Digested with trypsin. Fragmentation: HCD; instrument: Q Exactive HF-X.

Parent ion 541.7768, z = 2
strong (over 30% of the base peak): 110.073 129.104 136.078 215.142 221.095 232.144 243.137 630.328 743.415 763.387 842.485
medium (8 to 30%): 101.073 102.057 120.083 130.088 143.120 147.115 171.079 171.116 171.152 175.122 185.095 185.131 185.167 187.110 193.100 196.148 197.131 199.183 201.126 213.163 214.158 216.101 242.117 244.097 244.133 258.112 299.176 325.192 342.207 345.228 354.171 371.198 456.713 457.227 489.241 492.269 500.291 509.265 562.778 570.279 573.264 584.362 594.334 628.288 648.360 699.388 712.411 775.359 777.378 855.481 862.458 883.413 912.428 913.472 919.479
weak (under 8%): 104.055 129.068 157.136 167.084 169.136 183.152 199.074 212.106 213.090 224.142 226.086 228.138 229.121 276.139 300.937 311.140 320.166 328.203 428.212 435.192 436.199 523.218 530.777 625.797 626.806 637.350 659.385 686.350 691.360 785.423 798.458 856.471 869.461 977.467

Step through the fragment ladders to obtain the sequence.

Since the precursor at m/z 541.7768 has charge 2+, its neutral mass is 1081.539 Da.

y-ion series, C-terminus onward, starting at 19.018 (water plus a proton):
y1 175.122: +156.104 = R
y2 232.144: +57.022 = G
y3 345.228: +113.084 = L/I
y4 492.269: +147.041 = M(+15.99)
y? 648.360: +156.091 = a gap that fits R, or G + V (order open)
y? 763.387: +115.027 = D
y? 862.458: +99.071 = V
y? 919.479: +57.021 = G
Spacing between the final y ion and MH+: 163.07 = Y

b ladder as read from the N-terminus, with a proton (1.007) as the base:
b2 221.095: +220.088 = a gap that fits G + Y (order open)
b3 320.166: +99.071 = V
b4 435.192: +115.026 = D

Result: YGVD[156.091]M(ox)LGR, incomplete where a mass is shown. Each L may be isoleucine.

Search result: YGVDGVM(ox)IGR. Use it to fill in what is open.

The gap of 156.091 is GV, calculated 156.090.
Whole peptide: calculated 1081.523 Da, measured 1081.539.

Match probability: 0.99
Assigned peaks: y1 = 175.122, y2 = 232.144, y3 = 345.228, y4 = 492.269, y6 = 648.360, y7 = 763.387, y8 = 862.458, y9 = 919.479, b2 = 221.095, b3 = 320.166, b4 = 435.192, y3-17 = 328.203, y6-64 = 584.362, y7-64 = 699.388, y8-64 = 798.458, y9-64 = 855.481, a2 = 193.100, internal VDGV = 371.198, M immonium = 104.055, Y immonium = 136.078